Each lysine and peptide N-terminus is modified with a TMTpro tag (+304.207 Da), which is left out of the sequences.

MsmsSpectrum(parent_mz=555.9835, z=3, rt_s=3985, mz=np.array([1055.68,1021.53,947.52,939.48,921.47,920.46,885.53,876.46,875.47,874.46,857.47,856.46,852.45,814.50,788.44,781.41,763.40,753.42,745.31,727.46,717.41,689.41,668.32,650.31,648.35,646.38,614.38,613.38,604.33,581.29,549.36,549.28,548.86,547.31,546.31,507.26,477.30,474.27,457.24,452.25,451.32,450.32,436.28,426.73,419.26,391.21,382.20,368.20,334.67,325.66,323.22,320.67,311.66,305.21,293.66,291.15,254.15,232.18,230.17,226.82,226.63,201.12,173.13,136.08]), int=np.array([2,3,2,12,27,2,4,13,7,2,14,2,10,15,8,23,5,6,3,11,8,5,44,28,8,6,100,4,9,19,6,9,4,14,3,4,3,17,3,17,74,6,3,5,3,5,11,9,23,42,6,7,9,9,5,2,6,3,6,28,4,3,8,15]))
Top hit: M[+15.9949]ESLASLYK [near certain]
Calculated mass: 1664.9304 Da; Matched intensity: 60%; Backbone bonds with an ion: 8 of 8; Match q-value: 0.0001; Measured neutral mass: 1664.929 Da; Order not fixed by the main ion series: none
Peak labels:
mz,ion
451.32,y1
614.38,y2
727.46,y3
814.50,y4
885.53,y5
452.25,b1
581.29,b2
668.32,b3
781.41,b4
852.45,b5
939.48,b6
604.33,b3-CH4SO
650.31,b3-H2O
717.41,b4-CH4SO
763.40,b4-H2O
788.44,b5-CH4SO
875.47,b6-CH4SO
921.47,b6-H2O
753.42,a4
173.13,internal SL-CO
201.12,internal SL
136.08,imm Y
305.21,tag ion

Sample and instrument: Proteolysis was carried out with trypsin. Tandem mass spectra were obtained on Orbitrap Fusion Lumos.